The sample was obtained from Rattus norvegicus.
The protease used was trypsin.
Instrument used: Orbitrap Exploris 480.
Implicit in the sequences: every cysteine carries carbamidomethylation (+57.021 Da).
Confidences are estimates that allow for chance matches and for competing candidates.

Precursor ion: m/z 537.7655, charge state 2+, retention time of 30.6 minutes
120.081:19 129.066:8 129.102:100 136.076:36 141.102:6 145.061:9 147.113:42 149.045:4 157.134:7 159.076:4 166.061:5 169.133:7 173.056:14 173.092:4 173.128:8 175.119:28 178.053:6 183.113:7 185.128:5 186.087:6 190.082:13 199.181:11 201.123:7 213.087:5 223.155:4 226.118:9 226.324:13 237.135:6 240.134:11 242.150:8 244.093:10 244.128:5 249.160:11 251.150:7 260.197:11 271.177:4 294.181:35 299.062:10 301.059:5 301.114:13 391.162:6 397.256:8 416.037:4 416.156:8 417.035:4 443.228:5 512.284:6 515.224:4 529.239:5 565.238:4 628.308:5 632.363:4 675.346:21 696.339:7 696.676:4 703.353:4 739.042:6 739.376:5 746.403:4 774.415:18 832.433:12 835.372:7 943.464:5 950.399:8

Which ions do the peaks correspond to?
147.113 is y1 +K, 260.197 is y2 +L, 397.256 is y3 +H, 512.284 is y4 +D, 675.346 is y5 +Y, 774.415 is y6 +V, 173.056 is b2 +DG, 301.114 is b3 +Q, 129.102 is y1-H2O, 443.228 is y7-NH3²⁺, 145.061 is a2, 416.156 is internal YDH, 515.224 is internal VYDH, 529.239 is internal YDHL, 136.076 is Y immonium

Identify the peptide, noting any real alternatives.
DGQVYDHLK - almost certain

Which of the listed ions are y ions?
y1, y2, y3, y4, y5 and y6.

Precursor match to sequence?
The calculated value is m/z 537.7644, and the resulting error is +2.1 ppm.